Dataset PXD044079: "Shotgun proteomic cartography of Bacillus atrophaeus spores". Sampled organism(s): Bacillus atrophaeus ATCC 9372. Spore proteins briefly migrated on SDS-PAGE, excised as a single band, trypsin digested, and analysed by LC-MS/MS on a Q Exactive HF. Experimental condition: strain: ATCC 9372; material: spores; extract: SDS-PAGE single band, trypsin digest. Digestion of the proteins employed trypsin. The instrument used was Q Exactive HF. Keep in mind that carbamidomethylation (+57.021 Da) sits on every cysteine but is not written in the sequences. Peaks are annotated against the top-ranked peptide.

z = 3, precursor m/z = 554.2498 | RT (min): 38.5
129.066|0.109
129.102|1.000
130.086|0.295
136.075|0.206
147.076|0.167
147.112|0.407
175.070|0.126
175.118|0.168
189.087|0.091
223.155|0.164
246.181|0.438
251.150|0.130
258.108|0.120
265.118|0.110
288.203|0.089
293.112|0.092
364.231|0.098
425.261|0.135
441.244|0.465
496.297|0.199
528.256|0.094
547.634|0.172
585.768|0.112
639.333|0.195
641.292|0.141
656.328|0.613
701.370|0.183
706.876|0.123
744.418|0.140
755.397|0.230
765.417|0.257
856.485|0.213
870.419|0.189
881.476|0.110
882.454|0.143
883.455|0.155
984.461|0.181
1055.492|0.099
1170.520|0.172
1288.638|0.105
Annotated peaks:
  147.08 a2
  175.07 b2
  175.12 y1
  258.11 b3-H2O
  288.20 y2
  425.26 y3
  496.30 y4
  528.26 y9²⁺
  585.77 y10²⁺
  656.33 y5
  755.40 y6
  870.42 y7
  984.46 y8
  1055.49 y9
  1170.52 y10
Call: SSTSQDANDVCAHIR (confident, 99%)
Mods: only the fixed ones; Mass error: +0.3 ppm; Bonds covered: 11 of 14; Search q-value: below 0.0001; Source protein: Triosephosphate isomerase (tpiA, A0ABM5M187); Species: Bacillus atrophaeus; Measured neutral mass: 1659.728 Da; Order taken from the database: T3-Q5